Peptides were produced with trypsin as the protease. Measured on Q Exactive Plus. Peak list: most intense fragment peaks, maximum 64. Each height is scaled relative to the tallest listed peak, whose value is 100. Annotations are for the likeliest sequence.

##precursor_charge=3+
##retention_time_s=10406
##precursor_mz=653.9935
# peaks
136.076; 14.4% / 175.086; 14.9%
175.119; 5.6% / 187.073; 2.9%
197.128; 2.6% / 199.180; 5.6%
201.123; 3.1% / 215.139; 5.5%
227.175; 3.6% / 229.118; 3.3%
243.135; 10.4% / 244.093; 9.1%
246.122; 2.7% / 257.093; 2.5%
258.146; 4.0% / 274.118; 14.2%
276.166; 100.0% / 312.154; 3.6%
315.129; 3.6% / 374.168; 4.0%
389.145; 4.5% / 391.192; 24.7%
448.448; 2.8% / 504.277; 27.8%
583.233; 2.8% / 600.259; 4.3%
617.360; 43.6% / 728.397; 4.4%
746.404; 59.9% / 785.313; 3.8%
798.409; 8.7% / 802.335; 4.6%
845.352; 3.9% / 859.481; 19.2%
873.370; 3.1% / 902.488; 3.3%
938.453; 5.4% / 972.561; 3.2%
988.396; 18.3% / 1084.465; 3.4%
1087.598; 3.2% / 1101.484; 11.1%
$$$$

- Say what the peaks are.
  276.166: y2
746.404: y6
617.360: y5
504.277: y4
391.192: y3
859.481: y7
988.396: b9
274.118: int(AW[Oxidation])
1101.484: b10
243.135: int(LE)
244.093: int(NE)
199.180: int(LL-CO)
175.119: y1
215.139: int(LE-CO)
802.335: b7
389.145: int(W[Oxidation]AD)
728.397: y6-H2O
600.259: b6
374.168: y3-NH3
258.146: a3
785.313: b7-NH3
227.175: int(LL)
315.129: int(NEA)
1084.465: b10-NH3
229.118: int(DL)
1087.598: y9
972.561: y8
201.123: int(DL-CO)
873.370: b8
583.233: b6-NH3
246.122: int(AW[Oxidation]-CO)

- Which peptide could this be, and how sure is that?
  * DGLNEAW[Oxidation]ADLLELIDTR, 90%

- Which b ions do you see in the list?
  b6, b7, b8, b9 and b10.